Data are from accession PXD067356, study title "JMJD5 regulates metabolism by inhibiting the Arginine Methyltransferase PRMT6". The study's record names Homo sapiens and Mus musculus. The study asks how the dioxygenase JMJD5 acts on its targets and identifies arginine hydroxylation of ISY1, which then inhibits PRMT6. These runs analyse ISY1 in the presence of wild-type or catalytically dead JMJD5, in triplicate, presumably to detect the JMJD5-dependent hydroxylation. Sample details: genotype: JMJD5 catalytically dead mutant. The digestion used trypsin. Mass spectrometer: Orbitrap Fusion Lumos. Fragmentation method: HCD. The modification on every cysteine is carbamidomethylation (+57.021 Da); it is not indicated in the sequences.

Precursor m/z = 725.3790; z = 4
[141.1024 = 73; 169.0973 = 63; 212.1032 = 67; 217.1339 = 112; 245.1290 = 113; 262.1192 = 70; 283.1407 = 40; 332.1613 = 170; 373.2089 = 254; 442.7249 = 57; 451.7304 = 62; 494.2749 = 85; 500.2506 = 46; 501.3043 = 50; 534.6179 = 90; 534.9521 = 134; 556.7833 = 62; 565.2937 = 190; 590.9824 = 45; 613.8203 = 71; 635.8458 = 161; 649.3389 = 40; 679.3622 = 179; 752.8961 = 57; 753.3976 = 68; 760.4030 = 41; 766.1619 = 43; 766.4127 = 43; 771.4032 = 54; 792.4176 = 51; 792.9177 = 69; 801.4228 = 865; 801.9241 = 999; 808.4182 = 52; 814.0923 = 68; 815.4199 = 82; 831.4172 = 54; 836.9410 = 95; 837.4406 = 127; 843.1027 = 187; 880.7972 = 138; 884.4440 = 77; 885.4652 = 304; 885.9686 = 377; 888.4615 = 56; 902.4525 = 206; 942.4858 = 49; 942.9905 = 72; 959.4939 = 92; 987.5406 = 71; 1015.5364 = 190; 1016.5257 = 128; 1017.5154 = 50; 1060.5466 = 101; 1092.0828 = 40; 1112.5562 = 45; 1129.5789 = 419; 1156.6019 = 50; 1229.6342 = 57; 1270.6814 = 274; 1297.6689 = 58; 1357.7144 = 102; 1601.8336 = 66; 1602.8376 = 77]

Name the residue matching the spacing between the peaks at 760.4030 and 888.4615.
The peaks are 128.0585 apart, matching glutamine (Q) with residue mass 128.0586.

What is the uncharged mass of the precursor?
Computed: 2897.487 Da. Method: (m/z − 1.00728) × 4.

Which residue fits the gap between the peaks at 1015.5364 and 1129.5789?
Between the peaks lies a gap of 114.0425, matching asparagine (N), for which the residue mass is 114.0429.

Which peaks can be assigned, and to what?
373.2089 y3; 501.3043 y4; 760.4030 y6; 888.4615 y7; 959.4939 y8; 1060.5466 y9; 1270.6814 y11; 635.8458 y11++; 1357.7144 y12; 679.3622 y12++; 752.8961 y13++; 1601.8336 y14; 801.4228 y14++; 534.6179 y14+++; 836.9410 y15++; 885.4652 y16++; 942.4858 y17++; 815.4199 b7; 902.4525 b8; 451.7304 b8++; 1015.5364 b9; 1129.5789 b10; 565.2937 b10++; 613.8203 b11++; 1297.6689 b12; 649.3389 b12++; 771.4032 b14++; 1156.6019 y10-NH3; 792.4176 y14-H2O++; 884.4440 b8-H2O; 442.7249 b8-H2O++; 1112.5562 b10-NH3; 556.7833 b10-NH3++; 987.5406 a9; 141.1024 internal PA-CO; 169.0973 internal PA; 212.1032 internal NP; 217.1339 internal PF-CO; 245.1290 internal PF; 283.1407 internal NPA; 332.1613 internal PFS; 500.2506 internal PAPFS; 534.9521 y14+++ isotope; 753.3976 y13++ isotope; 792.9177 y14-H2O++ isotope; 801.9241 y14++ isotope; 837.4406 y15++ isotope; 885.9686 y16++ isotope; 942.9905 y17++ isotope; 1602.8376 y14 isotope

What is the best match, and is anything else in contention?
1. LGQMRTQSLNPAPFSPLTAQQMKPEK [99%]

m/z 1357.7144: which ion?
The identity of the m/z 1357.7144 peak is y12: the last 12 residues (SPLTAQQMKPEK), charge 1+.